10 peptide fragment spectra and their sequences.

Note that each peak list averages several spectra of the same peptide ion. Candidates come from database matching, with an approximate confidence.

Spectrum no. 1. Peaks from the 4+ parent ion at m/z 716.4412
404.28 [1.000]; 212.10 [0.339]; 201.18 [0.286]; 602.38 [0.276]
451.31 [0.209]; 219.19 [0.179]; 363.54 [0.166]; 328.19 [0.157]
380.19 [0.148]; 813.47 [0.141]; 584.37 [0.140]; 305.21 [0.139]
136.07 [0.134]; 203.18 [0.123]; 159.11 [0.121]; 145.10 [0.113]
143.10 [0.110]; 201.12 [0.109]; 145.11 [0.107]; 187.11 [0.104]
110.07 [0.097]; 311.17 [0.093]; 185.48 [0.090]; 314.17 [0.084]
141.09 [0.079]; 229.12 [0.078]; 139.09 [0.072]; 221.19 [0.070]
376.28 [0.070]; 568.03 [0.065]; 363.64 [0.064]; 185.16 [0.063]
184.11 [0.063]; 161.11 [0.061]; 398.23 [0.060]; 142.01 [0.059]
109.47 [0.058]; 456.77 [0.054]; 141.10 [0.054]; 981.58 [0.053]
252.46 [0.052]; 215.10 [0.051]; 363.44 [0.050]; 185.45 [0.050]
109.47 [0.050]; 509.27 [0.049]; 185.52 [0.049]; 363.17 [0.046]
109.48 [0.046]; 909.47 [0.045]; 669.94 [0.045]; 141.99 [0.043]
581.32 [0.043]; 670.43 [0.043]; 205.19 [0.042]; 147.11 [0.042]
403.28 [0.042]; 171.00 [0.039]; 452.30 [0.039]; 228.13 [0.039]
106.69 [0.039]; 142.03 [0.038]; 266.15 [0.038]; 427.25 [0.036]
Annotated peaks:
- 451.31: y1 +K[+304.2054]
- 404.28: b1 +[+304.2054]-V
- 602.38: b3 +PT
- 813.47: b5 +PN
- 584.37: b3-H2O
- 376.28: a1
- 311.17: internal PNV
- 314.17: internal VVD
- 328.19: internal VDL
- 427.25: internal VVDL
- 509.27: internal PTPNV
- 305.21: tag ion
Top candidate: [+304.2054]-VPTPNVSVVDLVINVEK[+304.2054]K[+304.2054]
Posterior probability: 0.90
Modifications: an iTRAQ 8-plex tag on the N-terminus, an iTRAQ 8-plex tag on K17 and an iTRAQ 8-plex tag on K18; Source protein: Glyceraldehyde-3-phosphate dehydrogenase GAPB, chloroplastic (GAPB, P25857); Stretches of unproven order: P2-T3, P4-N5, V6-K17

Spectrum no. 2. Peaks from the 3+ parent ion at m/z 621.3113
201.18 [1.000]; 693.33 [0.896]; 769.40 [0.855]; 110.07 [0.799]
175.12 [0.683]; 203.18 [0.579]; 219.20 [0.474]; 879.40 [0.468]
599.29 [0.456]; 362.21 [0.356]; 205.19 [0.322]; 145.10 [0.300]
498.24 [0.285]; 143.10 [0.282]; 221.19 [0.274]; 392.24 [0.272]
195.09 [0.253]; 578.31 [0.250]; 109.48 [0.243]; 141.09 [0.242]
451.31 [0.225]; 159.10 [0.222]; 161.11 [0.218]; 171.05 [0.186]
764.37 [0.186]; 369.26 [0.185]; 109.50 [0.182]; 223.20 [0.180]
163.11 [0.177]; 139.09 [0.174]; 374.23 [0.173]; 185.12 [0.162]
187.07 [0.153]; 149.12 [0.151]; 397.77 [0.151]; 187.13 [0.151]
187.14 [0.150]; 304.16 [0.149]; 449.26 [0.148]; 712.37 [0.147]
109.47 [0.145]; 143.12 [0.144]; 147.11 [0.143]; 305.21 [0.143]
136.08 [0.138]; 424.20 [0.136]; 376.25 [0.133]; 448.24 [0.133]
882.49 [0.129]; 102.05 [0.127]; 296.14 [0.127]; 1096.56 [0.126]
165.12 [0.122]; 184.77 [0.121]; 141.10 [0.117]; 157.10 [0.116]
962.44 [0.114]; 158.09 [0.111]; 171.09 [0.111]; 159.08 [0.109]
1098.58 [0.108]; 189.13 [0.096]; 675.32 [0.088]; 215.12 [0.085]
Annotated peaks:
- 175.12: y1 +R
- 304.16: y2 +E
- 498.24: y4 +GH
- 599.29: y5 +T
- 712.37: y6 +L
- 769.40: y7 +G
- 882.49: y8 +L
- 392.24: b1 +[+304.2054]-S
- 449.26: b2 +G
- 578.31: b3 +E
- 693.33: b4 +D
- 764.37: b5 +A
- 879.40: b6 +D
- 158.09: y1-NH3
- 424.20: y3-NH3
- 675.32: b4-H2O
- 962.44: b7-H2O
- 159.08: internal TG
- 187.07: internal GE
- 195.09: internal GH
- 296.14: internal TGH
- 102.05: imm E
- 110.07: imm H
- 305.21: tag ion
Top candidate: [+304.2054]-SGEDADTLGLTGHER
Posterior probability: 0.99
Modifications: an iTRAQ 8-plex tag on the N-terminus; Source protein: Aconitate hydratase 3, mitochondrial (ACO3, Q9SIB9); Stretches of unproven order: G12-H13

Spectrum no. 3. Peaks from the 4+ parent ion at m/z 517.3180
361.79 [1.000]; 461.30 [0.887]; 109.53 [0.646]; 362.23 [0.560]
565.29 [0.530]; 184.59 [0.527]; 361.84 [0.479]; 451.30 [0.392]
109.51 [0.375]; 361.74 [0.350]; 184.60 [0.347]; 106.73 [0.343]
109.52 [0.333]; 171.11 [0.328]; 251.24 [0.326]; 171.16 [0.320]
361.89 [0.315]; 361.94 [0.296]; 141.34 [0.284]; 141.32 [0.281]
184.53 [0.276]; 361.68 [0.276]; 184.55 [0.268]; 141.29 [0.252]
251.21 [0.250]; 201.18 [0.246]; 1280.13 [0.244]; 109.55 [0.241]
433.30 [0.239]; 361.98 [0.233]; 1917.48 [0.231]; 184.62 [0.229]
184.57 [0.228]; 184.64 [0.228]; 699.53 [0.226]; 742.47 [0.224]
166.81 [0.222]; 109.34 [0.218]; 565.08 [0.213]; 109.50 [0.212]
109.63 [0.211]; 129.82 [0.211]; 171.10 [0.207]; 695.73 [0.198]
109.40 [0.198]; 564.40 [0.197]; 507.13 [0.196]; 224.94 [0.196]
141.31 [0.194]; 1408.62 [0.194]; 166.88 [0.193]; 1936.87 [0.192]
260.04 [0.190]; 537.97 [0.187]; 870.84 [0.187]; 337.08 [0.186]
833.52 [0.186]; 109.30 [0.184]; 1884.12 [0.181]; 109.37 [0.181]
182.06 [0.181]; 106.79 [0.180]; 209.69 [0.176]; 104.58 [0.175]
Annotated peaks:
- 564.40: y2 +LK[+304.2054]
- 362.23: b1 +[+304.2054]-G
- 461.30: b2 +V
- 742.47: b5 +PIA
- 433.30: y1-H2O
- 833.52: y5-H2O
Top candidate: [+304.2054]-GVPIAISC[+57.0215]LSSLLK[+304.2054]
Posterior probability: 0.90
Modifications: an iTRAQ 8-plex tag on the N-terminus, carbamidomethylation on C8 and an iTRAQ 8-plex tag on K14; Source protein: V-type proton ATPase subunit H (VHA-H, Q9LX65); Stretches of unproven order: P3-A5, I6-L12, L13-K14

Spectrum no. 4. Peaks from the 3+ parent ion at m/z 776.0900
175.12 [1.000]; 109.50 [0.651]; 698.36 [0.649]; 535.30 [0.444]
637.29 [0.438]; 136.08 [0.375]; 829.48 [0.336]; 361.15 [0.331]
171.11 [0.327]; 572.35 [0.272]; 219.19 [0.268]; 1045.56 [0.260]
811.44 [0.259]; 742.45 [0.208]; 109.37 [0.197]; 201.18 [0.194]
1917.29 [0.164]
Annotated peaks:
- 175.12: y1 +R
- 572.35: y5
- 742.45: y7 +GL
- 829.48: y8 +S
- 1045.56: y10 +SE
- 535.30: b2 +[+304.2054]-TE
- 698.36: b3 +Y
- 811.44: b4 +L
- 171.11: internal LG
- 136.08: imm Y
Top candidate: [+304.2054]-TEYLNSLGVSESGLGNLIR
Posterior probability: 0.90
Modifications: an iTRAQ 8-plex tag on the N-terminus; Stretches of unproven order: T1-E2, N5-V9, S10-E11, G13-L14, G15-I18

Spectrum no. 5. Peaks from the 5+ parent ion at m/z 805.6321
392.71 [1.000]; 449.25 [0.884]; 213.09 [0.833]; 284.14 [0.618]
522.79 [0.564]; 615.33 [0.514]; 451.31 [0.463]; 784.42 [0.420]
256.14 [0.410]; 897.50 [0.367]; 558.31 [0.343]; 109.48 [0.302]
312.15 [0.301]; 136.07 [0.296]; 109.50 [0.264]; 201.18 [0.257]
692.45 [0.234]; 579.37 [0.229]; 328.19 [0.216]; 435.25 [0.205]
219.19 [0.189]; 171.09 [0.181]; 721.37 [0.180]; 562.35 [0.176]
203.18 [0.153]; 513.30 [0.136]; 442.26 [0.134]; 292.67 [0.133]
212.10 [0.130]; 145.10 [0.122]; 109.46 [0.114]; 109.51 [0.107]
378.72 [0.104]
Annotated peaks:
- 451.31: y1 +K[+304.2054]
- 579.37: y2 +Q
- 692.45: y3 +L
- 442.26: b1 +[+304.2054]-H
- 513.30: b2 +A
- 292.67: b3²⁺ +A
- 328.19: b4²⁺ +A
- 784.42: b5 +E
- 392.71: b5²⁺
- 897.50: b6 +I
- 449.25: b6²⁺
- 522.79: b7²⁺ +F
- 558.31: b8²⁺ +A
- 615.33: b9²⁺ +N
- 721.37: b11²⁺ +PD
- 562.35: y2-NH3
- 212.10: internal NP
- 213.09: internal PD
- 256.14: internal PW-CO
- 284.14: internal PW
- 312.15: internal PDV
- 136.07: imm Y
Top candidate: [+304.2054]-HAAAEIFANPDVIAEVPWYGIEQEYTLLQK[+304.2054]
Posterior probability: 0.90
Modifications: an iTRAQ 8-plex tag on the N-terminus and an iTRAQ 8-plex tag on K30; Source protein: Glutamine synthetase cytosolic isozyme 1-2 (GLN1-2, Q8LCE1); Stretches of unproven order: P10-D11, V12-L27

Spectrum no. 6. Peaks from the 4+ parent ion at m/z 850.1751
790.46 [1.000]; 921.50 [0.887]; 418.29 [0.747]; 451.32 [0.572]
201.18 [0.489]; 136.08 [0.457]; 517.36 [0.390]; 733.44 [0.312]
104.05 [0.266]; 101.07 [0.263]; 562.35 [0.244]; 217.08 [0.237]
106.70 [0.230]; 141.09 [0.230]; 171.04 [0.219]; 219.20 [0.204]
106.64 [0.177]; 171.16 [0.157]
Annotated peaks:
- 451.32: y1 +K[+304.2054]
- 418.29: b1 +[+304.2054]-I
- 517.36: b2 +V
- 733.44: b4 +TD
- 790.46: b5 +G
- 921.50: b6 +M
- 562.35: y2-NH3
- 217.08: internal TD
- 101.07: imm Q
- 104.05: imm M
- 136.08: imm Y
Top candidate: [+304.2054]-IVTDGMLQAASEC[+57.0215]LASYMTDEEVQK[+304.2054]
Posterior probability: 0.90
Modifications: an iTRAQ 8-plex tag on the N-terminus, carbamidomethylation on C13 and an iTRAQ 8-plex tag on K25; Source protein: NAD-dependent malic enzyme 2, mitochondrial (NAD-ME2, Q8L7K9); Stretches of unproven order: T3-D4, L7-Q24

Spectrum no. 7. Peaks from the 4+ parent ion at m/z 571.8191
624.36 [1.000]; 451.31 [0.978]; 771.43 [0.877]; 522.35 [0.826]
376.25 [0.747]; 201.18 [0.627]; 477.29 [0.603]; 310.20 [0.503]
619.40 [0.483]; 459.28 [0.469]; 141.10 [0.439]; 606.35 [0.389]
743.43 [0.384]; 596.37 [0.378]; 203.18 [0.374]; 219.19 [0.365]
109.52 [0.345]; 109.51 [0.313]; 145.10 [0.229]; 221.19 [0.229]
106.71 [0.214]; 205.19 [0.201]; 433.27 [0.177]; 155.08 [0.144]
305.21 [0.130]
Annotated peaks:
- 451.31: y1 +K[+304.2054]
- 522.35: y2 +A
- 619.40: y3 +P
- 310.20: y3²⁺
- 376.25: b1 +[+304.2054]-A
- 477.29: b2 +T
- 624.36: b3 +F
- 771.43: b4 +F
- 459.28: b2-H2O
- 606.35: b3-H2O
- 596.37: a3
- 743.43: a4
- 155.08: internal PG
- 305.21: tag ion
Top candidate: [+304.2054]-ATFFVPPGTGGGGGGTPAK[+304.2054]
Posterior probability: 0.90
Modifications: an iTRAQ 8-plex tag on the N-terminus and an iTRAQ 8-plex tag on K19; Source protein: Cytochrome b6-f complex iron-sulfur subunit, chloroplastic (petC, Q9ZR03); Stretches of unproven order: V5-T16

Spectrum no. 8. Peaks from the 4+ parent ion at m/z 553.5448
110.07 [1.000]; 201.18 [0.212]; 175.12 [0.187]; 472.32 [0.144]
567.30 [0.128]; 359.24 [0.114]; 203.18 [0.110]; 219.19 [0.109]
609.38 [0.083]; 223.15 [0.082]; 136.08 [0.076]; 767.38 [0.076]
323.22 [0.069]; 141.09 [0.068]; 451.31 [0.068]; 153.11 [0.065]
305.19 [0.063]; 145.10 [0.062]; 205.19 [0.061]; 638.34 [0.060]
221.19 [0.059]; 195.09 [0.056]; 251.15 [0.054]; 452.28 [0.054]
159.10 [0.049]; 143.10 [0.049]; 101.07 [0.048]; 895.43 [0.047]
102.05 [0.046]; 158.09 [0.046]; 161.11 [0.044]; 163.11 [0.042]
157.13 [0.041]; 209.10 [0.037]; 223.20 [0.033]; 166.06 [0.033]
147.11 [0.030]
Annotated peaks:
- 175.12: y1 +R
- 359.24: y3 +AL
- 472.32: y4 +I
- 609.38: y5 +H
- 305.19: y5²⁺
- 452.28: b1 +[+304.2054]-F
- 567.30: b2 +D
- 638.34: b3 +A
- 767.38: b4 +E
- 895.43: b5 +Q
- 158.09: y1-NH3
- 195.09: internal HG
- 209.10: internal AH
- 223.15: internal IH-CO
- 251.15: internal IH
- 101.07: imm Q
- 102.05: imm E
- 110.07: imm H
Top candidate: [+304.2054]-FDAEQAHGANSGIHIALR
Posterior probability: 0.99
Modifications: an iTRAQ 8-plex tag on the N-terminus; Source protein: L-ascorbate peroxidase 1, cytosolic (APX1, Q05431); Stretches of unproven order: A6-I13, A16-L17

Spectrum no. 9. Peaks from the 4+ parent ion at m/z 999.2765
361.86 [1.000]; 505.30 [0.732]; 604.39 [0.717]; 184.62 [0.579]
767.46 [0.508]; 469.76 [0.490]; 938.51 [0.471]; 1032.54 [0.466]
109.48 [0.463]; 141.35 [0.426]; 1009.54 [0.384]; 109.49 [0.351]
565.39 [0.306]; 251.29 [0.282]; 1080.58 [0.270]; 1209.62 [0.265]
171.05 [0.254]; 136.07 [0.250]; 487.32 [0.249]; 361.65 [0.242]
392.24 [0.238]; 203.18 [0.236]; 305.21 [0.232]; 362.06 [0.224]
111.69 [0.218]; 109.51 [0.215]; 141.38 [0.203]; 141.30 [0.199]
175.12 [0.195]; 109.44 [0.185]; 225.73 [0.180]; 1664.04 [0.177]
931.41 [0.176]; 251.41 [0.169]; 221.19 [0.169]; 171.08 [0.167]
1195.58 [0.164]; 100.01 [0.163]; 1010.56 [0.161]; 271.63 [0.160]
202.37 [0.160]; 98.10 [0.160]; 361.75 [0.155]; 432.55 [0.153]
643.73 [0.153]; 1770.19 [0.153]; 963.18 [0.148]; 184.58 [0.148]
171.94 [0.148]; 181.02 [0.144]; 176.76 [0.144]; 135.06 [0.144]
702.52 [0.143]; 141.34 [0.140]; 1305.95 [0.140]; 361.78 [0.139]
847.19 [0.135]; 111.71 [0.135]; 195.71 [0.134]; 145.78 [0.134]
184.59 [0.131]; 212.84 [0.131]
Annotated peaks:
- 175.12: y1 +R
- 1032.54: y9
- 1195.58: y10 +Y
- 392.24: b1 +[+304.2054]-S
- 604.39: b3 +IV
- 767.46: b4 +Y
- 938.51: b7 +GGG
- 1009.54: b8 +A
- 1080.58: b9 +A
- 1209.62: b10 +E
- 487.32: b2-H2O
- 136.07: imm Y
- 305.21: tag ion
Top candidate: [+304.2054]-SIVYGGGAAEIAC[+57.0215]SLAVDAAADK[+304.2054]YPGVEQYAIR
Posterior probability: 0.90
Modifications: an iTRAQ 8-plex tag on the N-terminus, carbamidomethylation on C13 and an iTRAQ 8-plex tag on K23; Source protein: T-complex protein 1 subunit epsilon (CCT5, O04450); Stretches of unproven order: I2-V3, I11-K23, P25-I32

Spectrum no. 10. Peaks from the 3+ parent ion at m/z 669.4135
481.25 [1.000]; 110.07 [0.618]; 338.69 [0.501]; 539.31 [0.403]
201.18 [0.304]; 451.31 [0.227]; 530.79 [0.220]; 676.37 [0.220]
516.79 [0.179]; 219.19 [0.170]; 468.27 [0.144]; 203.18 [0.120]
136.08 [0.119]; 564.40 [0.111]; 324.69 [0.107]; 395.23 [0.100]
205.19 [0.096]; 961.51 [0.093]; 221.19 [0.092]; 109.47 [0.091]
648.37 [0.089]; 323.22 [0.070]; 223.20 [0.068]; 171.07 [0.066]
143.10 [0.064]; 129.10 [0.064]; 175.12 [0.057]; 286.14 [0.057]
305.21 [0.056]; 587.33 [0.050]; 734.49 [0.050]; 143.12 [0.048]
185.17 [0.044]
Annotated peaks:
- 451.31: y1 +K[+304.2054]
- 564.40: y2 +I
- 468.27: b1 +[+304.2054]-Y
- 539.31: b2 +A
- 676.37: b3 +H
- 338.69: b3²⁺
- 395.23: b4²⁺ +I
- 481.25: b6²⁺ +GD
- 530.79: b7²⁺ +V
- 587.33: b8²⁺ +I
- 648.37: a3
- 286.14: internal IGD
- 110.07: imm H
- 136.08: imm Y
- 305.21: tag ion
Top candidate: [+304.2054]-YAHIGDVIVAVIK[+304.2054]
Posterior probability: 0.99
Modifications: an iTRAQ 8-plex tag on the N-terminus and an iTRAQ 8-plex tag on K13; Source protein: Large ribosomal subunit protein uL14c (rpl14, P56792); Stretches of unproven order: G5-D6, V9-V11

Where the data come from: Origin (species): Arabidopsis thaliana. Precursor fragmentation: HCD.